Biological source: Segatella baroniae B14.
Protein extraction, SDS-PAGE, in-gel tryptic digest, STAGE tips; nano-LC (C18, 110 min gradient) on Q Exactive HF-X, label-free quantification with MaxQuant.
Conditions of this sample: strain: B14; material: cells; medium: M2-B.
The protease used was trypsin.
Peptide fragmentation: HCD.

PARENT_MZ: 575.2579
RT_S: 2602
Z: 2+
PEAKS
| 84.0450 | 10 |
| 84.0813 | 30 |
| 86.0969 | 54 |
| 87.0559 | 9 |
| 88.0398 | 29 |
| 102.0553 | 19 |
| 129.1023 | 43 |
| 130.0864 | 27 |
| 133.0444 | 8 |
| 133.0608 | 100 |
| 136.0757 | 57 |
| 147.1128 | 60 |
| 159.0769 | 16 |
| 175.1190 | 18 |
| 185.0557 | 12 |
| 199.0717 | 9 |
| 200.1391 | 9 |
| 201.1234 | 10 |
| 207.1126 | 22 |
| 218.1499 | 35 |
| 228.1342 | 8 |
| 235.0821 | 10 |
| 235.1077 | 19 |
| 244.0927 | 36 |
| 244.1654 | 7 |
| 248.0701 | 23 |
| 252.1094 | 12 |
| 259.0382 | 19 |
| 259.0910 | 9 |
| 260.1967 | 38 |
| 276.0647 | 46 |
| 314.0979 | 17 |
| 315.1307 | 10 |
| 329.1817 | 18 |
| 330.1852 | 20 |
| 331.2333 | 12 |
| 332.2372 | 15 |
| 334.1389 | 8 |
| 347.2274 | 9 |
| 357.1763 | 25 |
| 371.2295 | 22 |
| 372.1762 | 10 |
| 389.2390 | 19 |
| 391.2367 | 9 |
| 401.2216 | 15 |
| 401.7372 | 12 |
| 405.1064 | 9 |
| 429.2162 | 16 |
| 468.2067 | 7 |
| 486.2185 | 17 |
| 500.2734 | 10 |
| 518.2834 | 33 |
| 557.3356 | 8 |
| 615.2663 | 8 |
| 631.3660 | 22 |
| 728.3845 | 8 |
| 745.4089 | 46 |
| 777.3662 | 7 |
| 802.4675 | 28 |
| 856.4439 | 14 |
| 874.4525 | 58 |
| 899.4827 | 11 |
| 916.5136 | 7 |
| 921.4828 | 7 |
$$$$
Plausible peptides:
1. DC[Carbamidomethyl]ENLEEIK - secure
PTMs: carbamidomethylation on C2 | Mass error: -0.6 ppm | Matched intensity: 53% | Bond coverage: 7 of 8 | Source protein: Putative lipoprotein (PBR_1095, D8E006) | Position in protein: 358-366 | Measured neutral mass: 1148.501 Da | Order not shown by the fragments: D1-C2
Peak assignments: [(147.1128, "y1"), (260.1967, "y2"), (389.2390, "y3"), (518.2834, "y4"), (631.3660, "y5"), (745.4089, "y6"), (874.4525, "y7"), (276.0647, "b2"), (405.1064, "b3"), (129.1023, "y1-H2O"), (130.0864, "y1-NH3"), (371.2295, "y3-H2O"), (500.2734, "y4-H2O"), (728.3845, "y6-NH3"), (856.4439, "y7-H2O"), (429.2162, "y7-NH3²⁺"), (88.0398, "a1"), (248.0701, "a2"), (357.1763, "internal ENL"), (372.1762, "internal LEE"), (486.2185, "internal ENLE"), (84.0450, "imm E-H2O"), (84.0813, "imm K-NH3"), (86.0969, "imm L/I"), (87.0559, "imm N"), (102.0553, "imm E"), (133.0444, "imm C(cam)")]